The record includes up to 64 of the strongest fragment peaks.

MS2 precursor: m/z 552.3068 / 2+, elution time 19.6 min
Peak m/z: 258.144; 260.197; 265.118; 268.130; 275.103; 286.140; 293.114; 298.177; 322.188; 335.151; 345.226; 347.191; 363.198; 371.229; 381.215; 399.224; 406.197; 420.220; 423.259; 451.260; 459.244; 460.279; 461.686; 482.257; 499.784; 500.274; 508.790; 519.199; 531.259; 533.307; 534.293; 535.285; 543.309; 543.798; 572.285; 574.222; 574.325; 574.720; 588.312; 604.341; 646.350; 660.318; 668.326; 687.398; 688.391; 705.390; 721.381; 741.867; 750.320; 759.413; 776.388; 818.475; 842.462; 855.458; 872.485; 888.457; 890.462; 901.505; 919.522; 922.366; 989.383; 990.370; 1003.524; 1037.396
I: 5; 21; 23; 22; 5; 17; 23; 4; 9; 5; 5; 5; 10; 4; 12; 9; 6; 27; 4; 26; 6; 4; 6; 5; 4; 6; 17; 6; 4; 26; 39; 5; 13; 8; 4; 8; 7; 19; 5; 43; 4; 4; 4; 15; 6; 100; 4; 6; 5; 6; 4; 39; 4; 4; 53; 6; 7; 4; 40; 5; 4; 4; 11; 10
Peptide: SPTLTALGSTR, probability 99%
Precursor error: +0.7 ppm | Matched intensity: 51% | Protein match: Argininosuccinate lyase (argH, Q1D262) | Location: 328-338 | Species: Myxococcus xanthus | Precursor neutral mass: 1102.599 Da | Residues whose order the peaks leave open: S9-R11
Peak assignments:
| m/z | ion |
|---|---|
| 363.198 | y3 |
| 420.220 | y4 |
| 533.307 | y5 |
| 604.341 | y6 |
| 705.390 | y7 |
| 818.475 | y8 |
| 919.522 | y9 |
| 508.790 | y10++ |
| 286.140 | b3 |
| 399.224 | b4 |
| 500.274 | b5 |
| 901.505 | y9-H2O |
| 451.260 | y9-H2O++ |
| 499.784 | y10-H2O++ |
| 268.130 | b3-H2O |
| 381.215 | b4-H2O |
| 482.257 | b5-H2O |
| 258.144 | a3 |
| 371.229 | a4 |
| 543.798 | precursor-NH3++ |
Further peaks fit a co-eluting peptide: VMGQLNIAEK (2+), giving y3 347.191, y4 460.279, y8 872.485, y9 1003.524

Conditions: Taxon: Myxococcus xanthus DK 1622. Sample conditions: strain: DK1622 background; material: cells. The protease here was trypsin. Fragment spectra were generated by HCD and measured on Orbitrap Exploris 480.